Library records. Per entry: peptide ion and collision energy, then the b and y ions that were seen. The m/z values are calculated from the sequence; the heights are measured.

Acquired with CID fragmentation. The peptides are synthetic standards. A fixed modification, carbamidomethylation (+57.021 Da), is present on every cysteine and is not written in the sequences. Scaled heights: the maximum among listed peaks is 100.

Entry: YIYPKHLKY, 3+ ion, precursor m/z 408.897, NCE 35
Mz=182.08 rel_int=1 label=y1 | Mz=212.13 rel_int=1 label=y3++ | Mz=277.15 rel_int=10 label=b2 |
Mz=280.66 rel_int=6 label=y4++ | Mz=310.18 rel_int=1 label=y2 | Mz=333.19 rel_int=2 label=b5++ |
Mz=344.71 rel_int=2 label=y5++ | Mz=393.24 rel_int=5 label=y6++ | Mz=401.72 rel_int=1 label=b6++ |
Mz=423.26 rel_int=1 label=y3 | Mz=440.22 rel_int=1 label=b3 | Mz=474.77 rel_int=100 label=y7++ |
Mz=522.31 rel_int=3 label=b8++ | Mz=531.31 rel_int=11 label=y8++ | Mz=537.27 rel_int=1 label=b4 |
Mz=560.32 rel_int=3 label=y4 | Mz=665.37 rel_int=1 label=b5 | Mz=688.41 rel_int=1 label=y5 |
Mz=785.47 rel_int=1 label=y6 | Mz=802.42 rel_int=1 label=b6 | Mz=915.51 rel_int=1 label=b7 |
Mz=948.53 rel_int=1 label=y7

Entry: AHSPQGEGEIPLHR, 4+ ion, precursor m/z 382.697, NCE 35
Mz=142.43 rel_int=1 label=y3+++ | Mz=175.12 rel_int=1 label=y1 | Mz=197.10 rel_int=1 label=b4++ |
Mz=209.10 rel_int=3 label=b2 | Mz=212.47 rel_int=1 label=y5+++ | Mz=213.13 rel_int=1 label=y3++ |
Mz=255.49 rel_int=1 label=y6+++ | Mz=261.13 rel_int=61 label=b5++ | Mz=261.66 rel_int=61 label=y4++ |
Mz=274.49 rel_int=6 label=y7+++ | Mz=289.64 rel_int=4 label=b6++ | Mz=296.14 rel_int=4 label=b3 |
Mz=317.51 rel_int=4 label=y8+++ | Mz=318.20 rel_int=11 label=y5++ | Mz=336.51 rel_int=35 label=y9+++ |
Mz=354.16 rel_int=16 label=b7++ | Mz=382.72 rel_int=1 label=y6++ | Mz=393.19 rel_int=3 label=b4 |
Mz=411.24 rel_int=81 label=y7++ | Mz=411.55 rel_int=81 label=y11+++ | Mz=425.26 rel_int=1 label=y3 |
Mz=440.56 rel_int=6 label=y12+++ | Mz=447.19 rel_int=4 label=b9++ | Mz=451.89 rel_int=1 label=b13+++ |
Mz=475.76 rel_int=21 label=y8++ | Mz=486.25 rel_int=8 label=y13+++ | Mz=504.27 rel_int=100 label=y9++ |
Mz=521.25 rel_int=10 label=b5 | Mz=522.31 rel_int=14 label=y4 | Mz=568.30 rel_int=1 label=y10++ |
Mz=578.27 rel_int=2 label=b6 | Mz=635.40 rel_int=2 label=y5 | Mz=660.34 rel_int=1 label=y12++ |
Mz=677.33 rel_int=1 label=b13++ | Mz=707.31 rel_int=1 label=b7 | Mz=728.87 rel_int=1 label=y13++ |
Mz=764.33 rel_int=1 label=b8 | Mz=764.44 rel_int=1 label=y6 | Mz=821.46 rel_int=1 label=y7 |
Mz=893.37 rel_int=1 label=b9

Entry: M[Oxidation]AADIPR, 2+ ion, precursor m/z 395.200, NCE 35
Mz=175.12 rel_int=3 label=y1 | Mz=219.08 rel_int=56 label=b2 | Mz=272.17 rel_int=55 label=y2 |
Mz=286.16 rel_int=1 label=y5++ | Mz=290.12 rel_int=22 label=b3 | Mz=321.68 rel_int=1 label=y6++ |
Mz=385.26 rel_int=29 label=y3 | Mz=405.14 rel_int=12 label=b4 | Mz=500.28 rel_int=75 label=y4 |
Mz=518.23 rel_int=13 label=b5 | Mz=571.32 rel_int=100 label=y5 | Mz=615.28 rel_int=1 label=b6 |
Mz=642.36 rel_int=14 label=y6

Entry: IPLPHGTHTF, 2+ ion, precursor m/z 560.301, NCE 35
Mz=166.09 rel_int=5 label=y1 | Mz=211.14 rel_int=9 label=b2 | Mz=267.13 rel_int=6 label=y2 |
Mz=308.18 rel_int=1 label=b6++ | Mz=324.23 rel_int=8 label=b3 | Mz=350.16 rel_int=5 label=y6++ |
Mz=398.69 rel_int=8 label=y7++ | Mz=404.19 rel_int=19 label=y3 | Mz=421.28 rel_int=8 label=b4 |
Mz=427.24 rel_int=6 label=b8++ | Mz=455.23 rel_int=20 label=y8++ | Mz=477.76 rel_int=100 label=b9++ |
Mz=503.76 rel_int=39 label=y9++ | Mz=505.24 rel_int=3 label=y4 | Mz=562.26 rel_int=1 label=y5 |
Mz=615.36 rel_int=2 label=b6 | Mz=699.32 rel_int=2 label=y6 | Mz=716.41 rel_int=2 label=b7 |
Mz=796.37 rel_int=29 label=y7 | Mz=853.47 rel_int=11 label=b8 | Mz=909.46 rel_int=6 label=y8 |
Mz=954.52 rel_int=4 label=b9 | Mz=1006.51 rel_int=3 label=y9

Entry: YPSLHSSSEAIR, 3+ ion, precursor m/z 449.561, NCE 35
Mz=175.12 rel_int=3 label=y1 | Mz=180.12 rel_int=1 label=y3++ | Mz=261.12 rel_int=11 label=b2 |
Mz=288.16 rel_int=3 label=y5++ | Mz=288.20 rel_int=3 label=y2 | Mz=299.65 rel_int=6 label=b5++ |
Mz=343.17 rel_int=6 label=b6++ | Mz=348.16 rel_int=2 label=b3 | Mz=359.24 rel_int=6 label=y3 |
Mz=375.19 rel_int=2 label=y7++ | Mz=386.68 rel_int=4 label=b7++ | Mz=430.20 rel_int=11 label=b8++ |
Mz=443.72 rel_int=37 label=y8++ | Mz=461.24 rel_int=1 label=b4 | Mz=488.28 rel_int=4 label=y4 |
Mz=494.72 rel_int=3 label=b9++ | Mz=500.26 rel_int=4 label=y9++ | Mz=530.24 rel_int=2 label=b10++ |
Mz=543.78 rel_int=54 label=y10++ | Mz=575.31 rel_int=9 label=y5 | Mz=586.78 rel_int=2 label=b11++ |
Mz=592.31 rel_int=100 label=y11++ | Mz=598.30 rel_int=4 label=b5 | Mz=662.35 rel_int=5 label=y6 |
Mz=685.33 rel_int=1 label=b6 | Mz=749.38 rel_int=6 label=y7 | Mz=772.36 rel_int=1 label=b7 |
Mz=886.44 rel_int=1 label=y8 | Mz=988.44 rel_int=1 label=b9 | Mz=999.52 rel_int=1 label=y9 |
Mz=1059.47 rel_int=1 label=b10

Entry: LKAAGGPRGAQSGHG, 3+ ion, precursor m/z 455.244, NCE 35
Mz=179.08 rel_int=1 label=y4++ | Mz=213.10 rel_int=1 label=y2 | Mz=242.19 rel_int=8 label=b2 |
Mz=243.11 rel_int=1 label=y5++ | Mz=270.12 rel_int=1 label=y3 | Mz=307.14 rel_int=1 label=y7++ |
Mz=313.22 rel_int=2 label=b3 | Mz=357.15 rel_int=1 label=y4 | Mz=376.23 rel_int=1 label=b8++ |
Mz=384.26 rel_int=1 label=b4 | Mz=385.19 rel_int=1 label=y8++ | Mz=440.26 rel_int=4 label=b10++ |
Mz=441.28 rel_int=1 label=b5 | Mz=462.23 rel_int=1 label=y10++ | Mz=485.21 rel_int=1 label=y5 |
Mz=490.74 rel_int=6 label=y11++ | Mz=504.29 rel_int=1 label=b11++ | Mz=526.26 rel_int=13 label=y12++ |
Mz=547.81 rel_int=1 label=b12++ | Mz=561.77 rel_int=100 label=y13++ | Mz=576.32 rel_int=2 label=b13++ |
Mz=613.27 rel_int=1 label=y7 | Mz=625.82 rel_int=5 label=y14++ | Mz=769.37 rel_int=1 label=y8